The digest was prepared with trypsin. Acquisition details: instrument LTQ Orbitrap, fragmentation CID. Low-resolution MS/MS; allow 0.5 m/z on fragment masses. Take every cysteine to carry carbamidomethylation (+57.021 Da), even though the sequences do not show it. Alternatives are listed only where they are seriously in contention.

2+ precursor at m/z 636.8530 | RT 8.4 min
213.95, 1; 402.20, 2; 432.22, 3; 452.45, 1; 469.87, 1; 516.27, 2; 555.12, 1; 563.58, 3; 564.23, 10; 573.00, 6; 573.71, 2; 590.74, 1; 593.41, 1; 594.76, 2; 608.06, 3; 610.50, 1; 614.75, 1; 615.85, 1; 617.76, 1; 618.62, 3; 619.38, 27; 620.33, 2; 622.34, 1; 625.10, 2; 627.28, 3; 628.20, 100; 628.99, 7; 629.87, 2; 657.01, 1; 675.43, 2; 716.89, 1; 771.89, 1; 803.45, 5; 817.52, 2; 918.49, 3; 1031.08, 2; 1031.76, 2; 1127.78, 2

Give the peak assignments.
y3 +REK = 432.22, y5 +NE = 675.43, y6 +K = 803.45, y6 2+ = 402.20, y7 +D = 918.49, y8 2+ +L = 516.27, y9 2+ +I = 573.00, p-H2O 2+ = 628.20

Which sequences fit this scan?
QILDKNEREK (near certain)

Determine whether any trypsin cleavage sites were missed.
The number of missed sites is 2: after K5 and R8.

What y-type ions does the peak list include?
y3, y5, y6, y7, y8 and y9.